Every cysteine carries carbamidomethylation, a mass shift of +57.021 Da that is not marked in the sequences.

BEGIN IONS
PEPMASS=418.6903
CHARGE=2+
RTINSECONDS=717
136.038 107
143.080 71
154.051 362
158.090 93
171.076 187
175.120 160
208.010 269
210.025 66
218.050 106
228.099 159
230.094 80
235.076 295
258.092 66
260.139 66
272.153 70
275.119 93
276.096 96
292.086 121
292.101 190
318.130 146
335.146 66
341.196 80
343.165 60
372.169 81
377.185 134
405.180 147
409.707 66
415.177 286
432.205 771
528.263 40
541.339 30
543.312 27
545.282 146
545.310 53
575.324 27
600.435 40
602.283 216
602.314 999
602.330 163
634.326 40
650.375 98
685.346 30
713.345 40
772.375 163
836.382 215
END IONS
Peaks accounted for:
  602.314 y_5+
  432.205 y_3+
  235.076 b_2+
  415.177 y_3-NH3+
  836.382 prec+
  292.101 b_3+
  171.076 b_2-CH4SO+
  175.120 y_1+
  228.099 b_3-CH4SO+
  405.180 b_4+
  318.130 y_2-NH3+
  545.282 y_4+
  377.185 a_4+
  158.090 y_1-NH3+
  230.094 int. PC-CO
  258.092 int. PC
  335.146 y_2+
  528.263 y_4-NH3+
  685.346 y_6-CH4SO+
Top candidate: SM[Oxidation]GIPCR, probability 0.99
Modifications: oxidation on M2
Elemental formula: C32H57N11O11S2
Calculated mass: 835.3680 Da
Error: -2.4 ppm
Share of listed intensity explained: 62%
Bonds covered: 5 of 6
Neutral mass: 835.366 Da
Residues whose order the peaks leave open: S1-M2

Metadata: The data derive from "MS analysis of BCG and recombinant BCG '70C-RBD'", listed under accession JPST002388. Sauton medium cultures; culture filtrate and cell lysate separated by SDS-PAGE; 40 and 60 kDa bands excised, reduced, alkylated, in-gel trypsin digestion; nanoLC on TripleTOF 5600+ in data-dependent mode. Sample conditions: organism: Mycobacterium bovis BCG; medium: Sauton medium; extract: SDS-PAGE gel band, in-gel trypsin digest. Protease: trypsin. Tandem mass spectra were obtained on TripleTOF 5600.